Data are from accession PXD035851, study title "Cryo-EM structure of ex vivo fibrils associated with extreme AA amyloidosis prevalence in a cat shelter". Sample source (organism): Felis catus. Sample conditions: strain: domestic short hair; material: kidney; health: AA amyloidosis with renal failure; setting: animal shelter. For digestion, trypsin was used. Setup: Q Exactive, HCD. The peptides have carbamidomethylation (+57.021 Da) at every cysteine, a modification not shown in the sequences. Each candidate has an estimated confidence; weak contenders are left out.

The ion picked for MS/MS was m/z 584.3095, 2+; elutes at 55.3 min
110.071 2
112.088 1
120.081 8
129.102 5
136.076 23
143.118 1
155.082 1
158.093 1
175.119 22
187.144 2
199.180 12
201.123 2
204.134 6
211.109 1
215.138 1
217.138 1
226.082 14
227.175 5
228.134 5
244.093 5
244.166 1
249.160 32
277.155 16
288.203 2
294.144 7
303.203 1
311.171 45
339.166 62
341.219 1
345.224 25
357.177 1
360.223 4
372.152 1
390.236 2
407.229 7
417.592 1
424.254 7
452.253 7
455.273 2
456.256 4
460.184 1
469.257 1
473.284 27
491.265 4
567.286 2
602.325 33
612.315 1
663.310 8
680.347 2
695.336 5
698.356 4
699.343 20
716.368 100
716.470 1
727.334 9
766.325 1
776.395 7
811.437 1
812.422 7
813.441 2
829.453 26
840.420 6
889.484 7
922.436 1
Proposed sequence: (pyro)-QNLLNEQGLR (99%)
Molecular formula: C49H82N16O17
Calculated mass: 1166.6044 Da
Precursor error: +0.1 ppm
Share of listed intensity explained: 72%
Bond coverage: 8 of 9
Protein match: VWFA domain-containing protein (COL6A2, A0ABI8AFK9)
Protein's organism: Felis catus
Measured neutral mass: 1166.604 Da
Residues whose order the peaks leave open: Q1-N2
Peaks accounted for:
immonium R-NH3	112.088
y1-NH3	158.093
y1	175.119
int LL-CO	199.180
b2	226.082
int LL	227.175
int NL	228.134
int NE	244.093
y2	288.203
a3	311.171
b3	339.166
int NLL	341.219
y3	345.224
int LNE	357.177
int NEQ	372.152
a4	424.254
b4	452.253
y4-H2O	455.273
y4-NH3	456.256
y4	473.284
y5	602.325
b6	695.336
y6-H2O	698.356
y6-NH3	699.343
y6	716.368
y7-H2O	811.437
y7-NH3	812.422
y7	829.453